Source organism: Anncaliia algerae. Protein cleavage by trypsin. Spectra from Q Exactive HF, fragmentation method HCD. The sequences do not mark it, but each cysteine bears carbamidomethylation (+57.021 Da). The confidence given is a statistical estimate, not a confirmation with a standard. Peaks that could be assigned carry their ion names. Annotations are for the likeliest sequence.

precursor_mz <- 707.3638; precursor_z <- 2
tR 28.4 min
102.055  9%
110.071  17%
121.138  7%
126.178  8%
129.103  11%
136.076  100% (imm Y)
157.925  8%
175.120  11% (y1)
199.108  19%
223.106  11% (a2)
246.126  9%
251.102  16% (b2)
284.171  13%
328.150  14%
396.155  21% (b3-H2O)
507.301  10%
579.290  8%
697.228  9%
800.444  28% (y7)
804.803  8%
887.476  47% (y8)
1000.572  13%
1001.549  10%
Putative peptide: YSYLSPNMIAVR
Match confidence: high
Monoisotopic mass: 1412.7122 Da
Mass error: +0.6 ppm
Intensity explained: 57%
Bonds covered: 4 of 11
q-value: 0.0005
Source protein: Histone-binding protein RBBP4-like N-terminal domain-containing protein (H312_00673, A0A059F478)
Residues: 108-119
Neutral mass: 1412.713 Da
Stretches of unproven order: Y1-S2, Y3-L4, P6-V11